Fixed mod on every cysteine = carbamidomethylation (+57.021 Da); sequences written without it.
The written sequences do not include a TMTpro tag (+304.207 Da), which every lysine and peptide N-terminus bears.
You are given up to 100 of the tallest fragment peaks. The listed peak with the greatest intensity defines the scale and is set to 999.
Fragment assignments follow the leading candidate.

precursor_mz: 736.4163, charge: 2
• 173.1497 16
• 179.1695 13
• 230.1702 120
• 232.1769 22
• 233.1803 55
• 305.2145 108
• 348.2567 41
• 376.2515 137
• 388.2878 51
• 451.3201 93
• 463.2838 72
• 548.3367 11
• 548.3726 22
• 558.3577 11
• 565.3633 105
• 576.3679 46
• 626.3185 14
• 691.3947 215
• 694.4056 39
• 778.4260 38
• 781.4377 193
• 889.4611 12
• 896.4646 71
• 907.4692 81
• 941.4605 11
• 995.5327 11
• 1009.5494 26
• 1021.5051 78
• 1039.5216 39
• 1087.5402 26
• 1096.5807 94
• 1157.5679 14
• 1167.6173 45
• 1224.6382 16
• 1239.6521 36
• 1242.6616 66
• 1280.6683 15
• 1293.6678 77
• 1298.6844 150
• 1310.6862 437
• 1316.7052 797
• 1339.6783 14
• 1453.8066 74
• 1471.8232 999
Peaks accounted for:
mz,ion
1471.8232,precursor
691.3947,b4
781.4377,y4
376.2515,b1
305.2145,intact tag
565.3633,y2
1096.5807,y7
451.3201,y1
907.4692,b6
1021.5051,b7
463.2838,b2
896.4646,y5
576.3679,b3
348.2567,a1
694.4056,y3
778.4260,b5
1009.5494,y6
548.3726,a3
889.4611,b6-H2O
548.3367,y2-NH3
558.3577,b3-H2O
Plausible peptides:
#1 ASLDSENK - very high, 99%
Mass error: +0.4 ppm | Matched intensity: 54% | Backbone bonds with an ion: 7 of 7 | Protein: Glutathione synthetase (GSS, A0A9F5IWY5) | Position in protein: 246-253 | Organism: Python bivittatus | Neutral mass: 1470.818 Da | Stretches of unproven order: none

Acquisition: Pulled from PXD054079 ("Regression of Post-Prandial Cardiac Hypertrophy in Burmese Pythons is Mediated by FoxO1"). Source species: Python bivittatus. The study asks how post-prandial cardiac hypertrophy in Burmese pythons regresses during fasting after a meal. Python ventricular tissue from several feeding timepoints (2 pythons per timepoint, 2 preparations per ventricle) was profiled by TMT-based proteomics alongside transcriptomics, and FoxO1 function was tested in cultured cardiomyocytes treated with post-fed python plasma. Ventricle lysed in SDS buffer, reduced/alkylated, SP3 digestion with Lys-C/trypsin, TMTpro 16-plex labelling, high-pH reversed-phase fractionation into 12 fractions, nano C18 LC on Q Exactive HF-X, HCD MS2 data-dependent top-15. Recorded for this sample: material: heart ventricle tissue; mixed: pooled feeding timepoints (TMT multiplex). Proteins were proteolysed with trypsin. The measurements were made on Q Exactive HF-X. Peaks come from MaxQuant's processed lists, in which most multiply charged fragments are given as 1+.